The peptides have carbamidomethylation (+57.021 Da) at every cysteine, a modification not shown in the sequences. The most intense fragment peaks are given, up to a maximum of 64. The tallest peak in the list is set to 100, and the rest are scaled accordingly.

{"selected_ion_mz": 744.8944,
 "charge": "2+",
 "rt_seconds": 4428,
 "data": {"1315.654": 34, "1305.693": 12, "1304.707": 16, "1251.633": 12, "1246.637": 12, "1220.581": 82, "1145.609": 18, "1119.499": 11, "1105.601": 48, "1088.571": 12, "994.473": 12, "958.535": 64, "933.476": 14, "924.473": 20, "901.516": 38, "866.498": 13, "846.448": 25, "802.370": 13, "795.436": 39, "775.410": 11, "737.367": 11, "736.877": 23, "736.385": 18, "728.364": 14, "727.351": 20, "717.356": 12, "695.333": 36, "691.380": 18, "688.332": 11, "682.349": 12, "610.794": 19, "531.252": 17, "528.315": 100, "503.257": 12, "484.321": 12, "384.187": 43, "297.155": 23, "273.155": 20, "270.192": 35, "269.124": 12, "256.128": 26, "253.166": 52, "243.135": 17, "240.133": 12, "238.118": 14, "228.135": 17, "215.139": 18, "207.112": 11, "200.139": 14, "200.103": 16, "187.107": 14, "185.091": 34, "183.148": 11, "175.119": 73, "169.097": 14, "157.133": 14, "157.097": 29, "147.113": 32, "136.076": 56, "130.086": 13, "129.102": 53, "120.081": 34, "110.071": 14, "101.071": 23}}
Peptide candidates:
- SPAQFGPLYPGNIK [0.99]
Chemical formula: C70H105N17O19 | Calculated mass: 1487.7773 Da | Precursor error: -2.0 ppm | Cleavages seen: 8 of 13 | Observed mass: 1487.774 Da | Order not fixed by the main ion series: S1-P2, P7-L8, P10-I13
Peaks accounted for: Imm-Q = 101.07 | Imm-F = 120.08 | y1-H2O = 129.10 | y1-NH3 = 130.09 | Imm-Y = 136.08 | y1 = 147.11 | a2 = 157.10 | b2 = 185.09 | a3 = 228.14 | b3-H2O = 238.12 | b3 = 256.13 | int(PGN) = 269.12 | int(PAQ) = 297.16 | b4 = 384.19 | y5 = 528.32 | b5 = 531.25 | y6 = 691.38 | precursor-NH3^2 = 736.39 | y8 = 901.52 | y9 = 958.54 | y10-NH3 = 1088.57 | y10 = 1105.60 | y12 = 1304.71

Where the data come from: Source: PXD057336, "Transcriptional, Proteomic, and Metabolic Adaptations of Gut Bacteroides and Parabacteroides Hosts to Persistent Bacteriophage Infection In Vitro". The digesting enzyme was trypsin. Setup: Orbitrap Exploris 480, HCD.